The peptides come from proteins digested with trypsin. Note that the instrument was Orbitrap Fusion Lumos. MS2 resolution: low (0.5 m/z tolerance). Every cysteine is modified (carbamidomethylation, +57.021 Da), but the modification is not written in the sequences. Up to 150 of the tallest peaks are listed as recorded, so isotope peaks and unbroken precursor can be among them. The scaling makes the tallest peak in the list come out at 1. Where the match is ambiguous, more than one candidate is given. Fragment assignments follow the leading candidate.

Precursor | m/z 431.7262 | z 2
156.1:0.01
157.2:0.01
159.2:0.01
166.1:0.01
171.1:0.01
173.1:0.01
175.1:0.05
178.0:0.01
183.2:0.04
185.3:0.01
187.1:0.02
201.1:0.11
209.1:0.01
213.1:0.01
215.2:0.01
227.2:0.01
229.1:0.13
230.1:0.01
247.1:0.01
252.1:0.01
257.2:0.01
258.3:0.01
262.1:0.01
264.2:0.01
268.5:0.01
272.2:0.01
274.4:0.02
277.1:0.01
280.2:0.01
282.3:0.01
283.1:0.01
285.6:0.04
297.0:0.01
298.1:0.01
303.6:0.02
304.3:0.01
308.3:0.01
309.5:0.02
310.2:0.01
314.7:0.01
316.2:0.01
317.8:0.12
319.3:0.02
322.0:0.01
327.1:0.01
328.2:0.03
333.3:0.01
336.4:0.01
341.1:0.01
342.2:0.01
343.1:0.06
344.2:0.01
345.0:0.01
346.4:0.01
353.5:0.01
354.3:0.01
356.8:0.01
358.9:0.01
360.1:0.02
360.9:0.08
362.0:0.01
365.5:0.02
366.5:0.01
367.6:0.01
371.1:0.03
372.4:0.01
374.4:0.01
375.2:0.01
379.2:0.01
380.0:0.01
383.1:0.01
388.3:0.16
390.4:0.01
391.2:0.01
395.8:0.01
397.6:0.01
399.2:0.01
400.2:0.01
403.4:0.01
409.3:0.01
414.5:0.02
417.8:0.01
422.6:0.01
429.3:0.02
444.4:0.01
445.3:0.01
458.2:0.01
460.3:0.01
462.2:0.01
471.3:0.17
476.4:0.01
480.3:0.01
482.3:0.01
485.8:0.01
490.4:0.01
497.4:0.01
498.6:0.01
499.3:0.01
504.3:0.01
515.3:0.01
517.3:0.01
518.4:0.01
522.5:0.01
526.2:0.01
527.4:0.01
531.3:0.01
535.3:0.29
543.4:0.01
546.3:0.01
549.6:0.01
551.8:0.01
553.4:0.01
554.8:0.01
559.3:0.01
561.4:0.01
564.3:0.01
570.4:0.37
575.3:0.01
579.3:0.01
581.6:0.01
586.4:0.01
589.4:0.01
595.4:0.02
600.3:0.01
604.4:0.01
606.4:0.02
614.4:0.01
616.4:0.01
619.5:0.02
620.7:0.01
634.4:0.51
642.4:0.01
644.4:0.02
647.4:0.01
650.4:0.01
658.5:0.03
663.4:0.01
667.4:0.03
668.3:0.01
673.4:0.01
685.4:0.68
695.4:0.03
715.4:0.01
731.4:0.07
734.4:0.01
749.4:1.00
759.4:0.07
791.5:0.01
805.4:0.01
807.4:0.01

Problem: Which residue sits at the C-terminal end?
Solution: The residue is arginine (R).

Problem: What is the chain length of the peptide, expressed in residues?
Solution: 7 amino acid residues.

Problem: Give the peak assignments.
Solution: {"175.1": "y1 +R", "388.3": "y3 +NV", "535.3": "y4 +M[Oxidation]", "634.4": "y5 +V", "317.8": "y5^2+", "749.4": "y6 +D", "229.1": "b2 +ID", "328.2": "b3 +V", "371.1": "y3-NH3", "731.4": "y6-H2O", "201.1": "a2"}

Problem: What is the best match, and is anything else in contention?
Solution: IDVM[Oxidation]NVR
Probability: 99%

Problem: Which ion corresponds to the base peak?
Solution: m/z 749.4 = y6; the last 6 residues (DVMNVR), charge 1+.

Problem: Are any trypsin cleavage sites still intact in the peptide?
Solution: No missed cleavages.

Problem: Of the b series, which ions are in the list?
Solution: b2 and b3.

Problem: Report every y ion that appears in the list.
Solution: y1, y3, y4, y5 and y6.